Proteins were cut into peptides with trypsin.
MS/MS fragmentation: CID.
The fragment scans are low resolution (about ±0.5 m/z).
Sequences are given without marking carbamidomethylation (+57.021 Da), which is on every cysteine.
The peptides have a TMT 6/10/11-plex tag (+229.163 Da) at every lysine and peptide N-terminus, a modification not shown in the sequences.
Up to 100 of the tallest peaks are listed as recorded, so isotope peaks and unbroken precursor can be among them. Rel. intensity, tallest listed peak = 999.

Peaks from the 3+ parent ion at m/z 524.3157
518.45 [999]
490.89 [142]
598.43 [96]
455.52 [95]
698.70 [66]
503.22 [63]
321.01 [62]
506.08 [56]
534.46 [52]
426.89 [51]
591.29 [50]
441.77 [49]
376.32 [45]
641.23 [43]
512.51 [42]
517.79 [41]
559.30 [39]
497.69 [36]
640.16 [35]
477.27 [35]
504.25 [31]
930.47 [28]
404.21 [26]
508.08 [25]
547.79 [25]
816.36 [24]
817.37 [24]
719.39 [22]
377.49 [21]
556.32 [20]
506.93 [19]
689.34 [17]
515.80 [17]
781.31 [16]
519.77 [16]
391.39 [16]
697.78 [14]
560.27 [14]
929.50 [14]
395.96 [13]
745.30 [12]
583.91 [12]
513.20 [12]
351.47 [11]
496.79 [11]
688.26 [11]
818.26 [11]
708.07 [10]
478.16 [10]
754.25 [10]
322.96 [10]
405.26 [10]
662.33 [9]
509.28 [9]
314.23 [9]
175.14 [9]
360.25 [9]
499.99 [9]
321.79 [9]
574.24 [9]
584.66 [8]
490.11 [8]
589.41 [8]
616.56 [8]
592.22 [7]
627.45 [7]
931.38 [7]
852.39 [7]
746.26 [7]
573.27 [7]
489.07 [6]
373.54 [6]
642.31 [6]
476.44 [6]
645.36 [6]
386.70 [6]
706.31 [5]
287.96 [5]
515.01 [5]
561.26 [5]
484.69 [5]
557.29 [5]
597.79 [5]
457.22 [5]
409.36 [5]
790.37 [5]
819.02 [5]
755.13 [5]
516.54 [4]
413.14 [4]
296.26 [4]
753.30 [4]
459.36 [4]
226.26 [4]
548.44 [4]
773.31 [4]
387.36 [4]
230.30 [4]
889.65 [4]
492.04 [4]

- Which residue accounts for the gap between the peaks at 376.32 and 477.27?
  A residue mass of 101.05, that of threonine (T), matches the observed gap of 100.95.

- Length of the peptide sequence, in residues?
  Peptide length = 12 residues.

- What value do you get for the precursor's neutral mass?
  Using (m/z − 1.00728) × 3, the mass is 1569.925 Da.

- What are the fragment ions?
  376.32 y1, 477.27 y2, 591.29 y3, 719.39 y5, 556.32 b4, 426.89 b7(2+), 455.52 b8(2+), 490.89 b9(2+), 547.79 b10(2+), 598.43 b11(2+), 518.45 precursor-18(3+), 478.16 y2 13C, 557.29 b4 13C, 592.22 y3 13C

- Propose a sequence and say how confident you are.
  AIAAPQAGANTK
ID confidence: 0.99

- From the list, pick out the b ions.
  b4, b7, b8, b9, b10 and b11.